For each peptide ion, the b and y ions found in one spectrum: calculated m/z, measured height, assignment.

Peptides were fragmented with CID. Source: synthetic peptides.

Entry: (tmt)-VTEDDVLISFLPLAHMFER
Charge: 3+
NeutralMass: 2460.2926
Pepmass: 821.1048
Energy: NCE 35
ms2:
- {mz: 360.168, y: 1, annotation: "y5²⁺"}
- {mz: 395.687, y: 2, annotation: "y6²⁺"}
- {mz: 451.230, y: 2, annotation: "y3"}
- {mz: 452.229, y: 1, annotation: "y7²⁺"}
- {mz: 559.329, y: 1, annotation: "b3"}
- {mz: 582.270, y: 5, annotation: "y4"}
- {mz: 630.832, y: 3, annotation: "y10²⁺"}
- {mz: 674.356, y: 11, annotation: "b4"}
- {mz: 719.329, y: 11, annotation: "y5"}
- {mz: 730.890, y: 8, annotation: "y12²⁺"}
- {mz: 787.432, y: 3, annotation: "y13²⁺"}
- {mz: 789.383, y: 15, annotation: "b5"}
- {mz: 790.366, y: 13, annotation: "y6"}
- {mz: 888.451, y: 42, annotation: "b6"}
- {mz: 894.479, y: 2, annotation: "y15²⁺"}
- {mz: 903.451, y: 4, annotation: "y7"}
- {mz: 940.522, y: 4, annotation: "b15²⁺"}
- {mz: 1000.503, y: 100, annotation: "y8"}
- {mz: 1001.535, y: 91, annotation: "b7"}
- {mz: 1006.042, y: 3, annotation: "b16²⁺"}
- {mz: 1079.576, y: 2, annotation: "b17²⁺"}
- {mz: 1113.587, y: 13, annotation: "y9"}
- {mz: 1114.619, y: 17, annotation: "b8"}
- {mz: 1144.098, y: 5, annotation: "b18²⁺"}
- {mz: 1201.651, y: 3, annotation: "b9"}
- {mz: 1260.656, y: 6, annotation: "y10"}
- {mz: 1347.688, y: 10, annotation: "y11"}
- {mz: 1348.720, y: 8, annotation: "b10"}
- {mz: 1460.772, y: 2, annotation: "y12"}
- {mz: 1461.804, y: 11, annotation: "b11"}

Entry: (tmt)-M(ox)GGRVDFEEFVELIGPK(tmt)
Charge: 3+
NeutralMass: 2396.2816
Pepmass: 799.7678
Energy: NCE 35
ms2:
- {mz: 376.276, y: 18, annotation: "y1"}
- {mz: 377.206, y: 3, annotation: "b1"}
- {mz: 473.328, y: 54, annotation: "y2"}
- {mz: 530.350, y: 100, annotation: "y3"}
- {mz: 569.282, y: 3, annotation: "b8²⁺"}
- {mz: 643.434, y: 36, annotation: "y4"}
- {mz: 707.337, y: 7, annotation: "b10²⁺"}
- {mz: 756.518, y: 26, annotation: "y5"}
- {mz: 768.929, y: 3, annotation: "y11²⁺"}
- {mz: 821.393, y: 36, annotation: "b12²⁺"}
- {mz: 861.445, y: 2, annotation: "b6"}
- {mz: 877.935, y: 54, annotation: "b13²⁺"}
- {mz: 885.561, y: 10, annotation: "y6"}
- {mz: 934.477, y: 48, annotation: "b14²⁺"}
- {mz: 962.987, y: 36, annotation: "b15²⁺"}
- {mz: 984.629, y: 3, annotation: "y7"}
- {mz: 1011.514, y: 3, annotation: "b16²⁺"}
- {mz: 1131.698, y: 2, annotation: "y8"}
- {mz: 1536.851, y: 3, annotation: "y11"}

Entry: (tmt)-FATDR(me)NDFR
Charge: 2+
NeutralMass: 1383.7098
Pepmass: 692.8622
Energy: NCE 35
ms2:
- {mz: 322.187, y: 74, annotation: "y2"}
- {mz: 377.239, y: 2, annotation: "b1"}
- {mz: 448.276, y: 1, annotation: "b2"}
- {mz: 532.272, y: 4, annotation: "b7²⁺"}
- {mz: 549.323, y: 1, annotation: "b3"}
- {mz: 605.806, y: 5, annotation: "b8²⁺"}
- {mz: 664.350, y: 30, annotation: "b4"}
- {mz: 721.374, y: 12, annotation: "y5"}
- {mz: 834.467, y: 1, annotation: "b5"}
- {mz: 948.510, y: 1, annotation: "b6"}
- {mz: 1063.537, y: 100, annotation: "b7"}
- {mz: 1210.605, y: 3, annotation: "b8"}

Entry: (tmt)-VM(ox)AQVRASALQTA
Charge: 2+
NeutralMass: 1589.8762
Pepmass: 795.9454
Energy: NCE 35
ms2:
- {mz: 319.161, y: 4, annotation: "y3"}
- {mz: 329.239, y: 29, annotation: "b1"}
- {mz: 432.245, y: 1, annotation: "y4"}
- {mz: 465.773, y: 3, annotation: "b6²⁺"}
- {mz: 476.274, y: 7, annotation: "b2"}
- {mz: 501.292, y: 4, annotation: "b7²⁺"}
- {mz: 503.282, y: 4, annotation: "y5"}
- {mz: 522.793, y: 5, annotation: "y10²⁺"}
- {mz: 544.808, y: 15, annotation: "b8²⁺"}
- {mz: 547.311, y: 5, annotation: "b3"}
- {mz: 558.312, y: 8, annotation: "y11²⁺"}
- {mz: 580.326, y: 13, annotation: "b9²⁺"}
- {mz: 590.314, y: 5, annotation: "y6"}
- {mz: 631.830, y: 4, annotation: "y12²⁺"}
- {mz: 636.868, y: 24, annotation: "b10²⁺"}
- {mz: 661.352, y: 2, annotation: "y7"}
- {mz: 675.370, y: 15, annotation: "b4"}
- {mz: 700.898, y: 100, annotation: "b11²⁺"}
- {mz: 751.422, y: 83, annotation: "b12²⁺"}
- {mz: 774.438, y: 72, annotation: "b5"}
- {mz: 817.453, y: 14, annotation: "y8"}
- {mz: 916.521, y: 13, annotation: "y9"}
- {mz: 930.539, y: 4, annotation: "b6"}
- {mz: 1001.576, y: 5, annotation: "b7"}
- {mz: 1044.580, y: 13, annotation: "y10"}
- {mz: 1088.608, y: 4, annotation: "b8"}
- {mz: 1115.617, y: 22, annotation: "y11"}
- {mz: 1159.646, y: 6, annotation: "b9"}
- {mz: 1262.652, y: 24, annotation: "y12"}
- {mz: 1272.730, y: 16, annotation: "b10"}
- {mz: 1400.788, y: 2, annotation: "b11"}

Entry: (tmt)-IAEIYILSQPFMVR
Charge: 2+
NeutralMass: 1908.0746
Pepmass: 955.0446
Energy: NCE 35
ms2:
- {mz: 343.254, y: 29, annotation: "b1"}
- {mz: 405.228, y: 3, annotation: "y3"}
- {mz: 414.291, y: 26, annotation: "b2"}
- {mz: 489.265, y: 2, annotation: "y8²⁺"}
- {mz: 543.334, y: 100, annotation: "b3"}
- {mz: 545.807, y: 2, annotation: "y9²⁺"}
- {mz: 552.296, y: 3, annotation: "y4"}
- {mz: 627.339, y: 2, annotation: "y10²⁺"}
- {mz: 649.349, y: 46, annotation: "y5"}
- {mz: 656.418, y: 65, annotation: "b4"}
- {mz: 683.881, y: 4, annotation: "y11²⁺"}
- {mz: 748.403, y: 2, annotation: "y12²⁺"}
- {mz: 777.408, y: 22, annotation: "y6"}
- {mz: 783.921, y: 3, annotation: "y13²⁺"}
- {mz: 819.481, y: 95, annotation: "b5"}
- {mz: 864.440, y: 68, annotation: "y7"}
- {mz: 932.565, y: 90, annotation: "b6"}
- {mz: 977.524, y: 65, annotation: "y8"}
- {mz: 1045.650, y: 54, annotation: "b7"}
- {mz: 1090.608, y: 58, annotation: "y9"}
- {mz: 1132.682, y: 22, annotation: "b8"}
- {mz: 1253.671, y: 98, annotation: "y10"}
- {mz: 1260.740, y: 19, annotation: "b9"}
- {mz: 1366.755, y: 48, annotation: "y11"}
- {mz: 1495.798, y: 27, annotation: "y12"}
- {mz: 1504.861, y: 2, annotation: "b11"}
- {mz: 1566.835, y: 64, annotation: "y13"}
- {mz: 1635.902, y: 1, annotation: "b12"}
- {mz: 1734.970, y: 7, annotation: "b13"}

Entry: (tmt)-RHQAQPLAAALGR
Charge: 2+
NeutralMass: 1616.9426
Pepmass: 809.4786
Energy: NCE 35
ms2:
- {mz: 345.224, y: 5, annotation: "y3"}
- {mz: 386.271, y: 23, annotation: "b1"}
- {mz: 416.262, y: 7, annotation: "y4"}
- {mz: 448.769, y: 2, annotation: "y9²⁺"}
- {mz: 474.272, y: 12, annotation: "b6²⁺"}
- {mz: 484.288, y: 2, annotation: "y10²⁺"}
- {mz: 487.299, y: 12, annotation: "y5"}
- {mz: 523.330, y: 8, annotation: "b2"}
- {mz: 530.814, y: 19, annotation: "b7²⁺"}
- {mz: 548.317, y: 2, annotation: "y11²⁺"}
- {mz: 558.336, y: 16, annotation: "y6"}
- {mz: 566.333, y: 36, annotation: "b8²⁺"}
- {mz: 601.851, y: 66, annotation: "b9²⁺"}
- {mz: 616.847, y: 11, annotation: "y12²⁺"}
- {mz: 637.370, y: 85, annotation: "b10²⁺"}
- {mz: 651.389, y: 10, annotation: "b3"}
- {mz: 671.420, y: 3, annotation: "y7"}
- {mz: 693.912, y: 43, annotation: "b11²⁺"}
- {mz: 722.426, y: 52, annotation: "b4"}
- {mz: 768.473, y: 51, annotation: "y8"}
- {mz: 850.484, y: 35, annotation: "b5"}
- {mz: 896.531, y: 13, annotation: "y9"}
- {mz: 947.537, y: 4, annotation: "b6"}
- {mz: 967.568, y: 23, annotation: "y10"}
- {mz: 1060.621, y: 9, annotation: "b7"}
- {mz: 1095.627, y: 21, annotation: "y11"}
- {mz: 1131.658, y: 6, annotation: "b8"}
- {mz: 1202.696, y: 10, annotation: "b9"}
- {mz: 1232.686, y: 100, annotation: "y12"}
- {mz: 1273.733, y: 9, annotation: "b10"}
- {mz: 1386.817, y: 5, annotation: "b11"}
- {mz: 1443.838, y: 39, annotation: "b12"}

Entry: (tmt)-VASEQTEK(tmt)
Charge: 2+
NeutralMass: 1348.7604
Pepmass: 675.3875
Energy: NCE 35
ms2:
- {mz: 329.239, y: 41, annotation: "b1"}
- {mz: 376.276, y: 42, annotation: "y1"}
- {mz: 400.276, y: 29, annotation: "b2"}
- {mz: 475.753, y: 2, annotation: "y6²⁺"}
- {mz: 487.308, y: 16, annotation: "b3"}
- {mz: 505.318, y: 19, annotation: "y2"}
- {mz: 511.272, y: 1, annotation: "y7²⁺"}
- {mz: 606.366, y: 34, annotation: "y3"}
- {mz: 616.350, y: 37, annotation: "b4"}
- {mz: 734.425, y: 25, annotation: "y4"}
- {mz: 744.409, y: 22, annotation: "b5"}
- {mz: 845.457, y: 18, annotation: "b6"}
- {mz: 863.467, y: 13, annotation: "y5"}
- {mz: 950.499, y: 56, annotation: "y6"}
- {mz: 974.499, y: 43, annotation: "b7"}
- {mz: 1021.536, y: 100, annotation: "y7"}

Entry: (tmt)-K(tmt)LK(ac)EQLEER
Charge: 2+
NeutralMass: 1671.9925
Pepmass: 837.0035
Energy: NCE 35
ms2:
- {mz: 273.648, y: 2, annotation: "y4²⁺"}
- {mz: 304.162, y: 43, annotation: "y2"}
- {mz: 402.198, y: 3, annotation: "y6²⁺"}
- {mz: 433.204, y: 10, annotation: "y3"}
- {mz: 487.251, y: 3, annotation: "y7²⁺"}
- {mz: 500.334, y: 10, annotation: "b4²⁺"}
- {mz: 543.793, y: 4, annotation: "y8²⁺"}
- {mz: 546.288, y: 26, annotation: "y4"}
- {mz: 564.363, y: 50, annotation: "b5²⁺"}
- {mz: 587.428, y: 63, annotation: "b1"}
- {mz: 620.905, y: 41, annotation: "b6²⁺"}
- {mz: 674.347, y: 63, annotation: "y5"}
- {mz: 685.426, y: 69, annotation: "b7²⁺"}
- {mz: 700.512, y: 26, annotation: "b2"}
- {mz: 749.948, y: 70, annotation: "b8²⁺"}
- {mz: 803.389, y: 34, annotation: "y6"}
- {mz: 870.618, y: 29, annotation: "b3"}
- {mz: 973.495, y: 33, annotation: "y7"}
- {mz: 999.660, y: 94, annotation: "b4"}
- {mz: 1086.579, y: 63, annotation: "y8"}
- {mz: 1127.719, y: 36, annotation: "b5"}
- {mz: 1240.803, y: 21, annotation: "b6"}
- {mz: 1369.846, y: 100, annotation: "b7"}
- {mz: 1498.888, y: 70, annotation: "b8"}

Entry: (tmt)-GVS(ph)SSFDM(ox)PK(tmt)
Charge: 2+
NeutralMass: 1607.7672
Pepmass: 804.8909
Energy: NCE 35
ms2:
- {mz: 287.192, y: 2, annotation: "b1"}
- {mz: 376.276, y: 40, annotation: "y1"}
- {mz: 386.260, y: 3, annotation: "b2"}
- {mz: 441.733, y: 1, annotation: "y5²⁺"}
- {mz: 473.328, y: 45, annotation: "y2"}
- {mz: 485.249, y: 3, annotation: "y6²⁺"}
- {mz: 528.765, y: 5, annotation: "y7²⁺"}
- {mz: 553.258, y: 4, annotation: "b3"}
- {mz: 612.264, y: 2, annotation: "y8²⁺"}
- {mz: 620.364, y: 100, annotation: "y3"}
- {mz: 640.290, y: 5, annotation: "b4"}
- {mz: 661.799, y: 8, annotation: "y9²⁺"}
- {mz: 727.323, y: 19, annotation: "b5"}
- {mz: 735.391, y: 52, annotation: "y4"}
- {mz: 874.391, y: 4, annotation: "b6"}
- {mz: 882.459, y: 11, annotation: "y5"}
- {mz: 969.491, y: 11, annotation: "y6"}
- {mz: 989.418, y: 93, annotation: "b7"}
- {mz: 1056.523, y: 26, annotation: "y7"}
- {mz: 1136.453, y: 19, annotation: "b8"}
- {mz: 1223.522, y: 2, annotation: "y8"}
- {mz: 1233.506, y: 8, annotation: "b9"}
- {mz: 1322.590, y: 2, annotation: "y9"}

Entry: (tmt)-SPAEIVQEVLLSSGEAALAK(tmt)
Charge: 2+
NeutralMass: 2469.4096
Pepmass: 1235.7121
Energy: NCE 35
ms2:
- {mz: 376.276, y: 8, annotation: "y1"}
- {mz: 447.313, y: 14, annotation: "y2"}
- {mz: 485.292, y: 6, annotation: "b3"}
- {mz: 560.397, y: 13, annotation: "y3"}
- {mz: 614.335, y: 38, annotation: "b4"}
- {mz: 631.434, y: 12, annotation: "y4"}
- {mz: 702.471, y: 18, annotation: "y5"}
- {mz: 727.419, y: 35, annotation: "b5"}
- {mz: 826.487, y: 31, annotation: "b6"}
- {mz: 831.514, y: 6, annotation: "y6"}
- {mz: 888.535, y: 25, annotation: "y7"}
- {mz: 954.546, y: 24, annotation: "b7"}
- {mz: 975.567, y: 40, annotation: "y8"}
- {mz: 1062.599, y: 100, annotation: "y9"}
- {mz: 1083.588, y: 50, annotation: "b8"}
- {mz: 1175.683, y: 52, annotation: "y10"}
- {mz: 1182.657, y: 60, annotation: "b9"}
- {mz: 1288.767, y: 51, annotation: "y11"}
- {mz: 1295.741, y: 61, annotation: "b10"}
- {mz: 1387.836, y: 26, annotation: "y12"}
- {mz: 1408.825, y: 50, annotation: "b11"}
- {mz: 1495.857, y: 12, annotation: "b12"}
- {mz: 1516.878, y: 18, annotation: "y13"}
- {mz: 1644.937, y: 18, annotation: "y14"}
- {mz: 1744.005, y: 16, annotation: "y15"}
- {mz: 1768.953, y: 7, annotation: "b15"}
- {mz: 1839.990, y: 6, annotation: "b16"}
- {mz: 1857.089, y: 7, annotation: "y16"}
- {mz: 1911.027, y: 6, annotation: "b17"}
- {mz: 1986.132, y: 2, annotation: "y17"}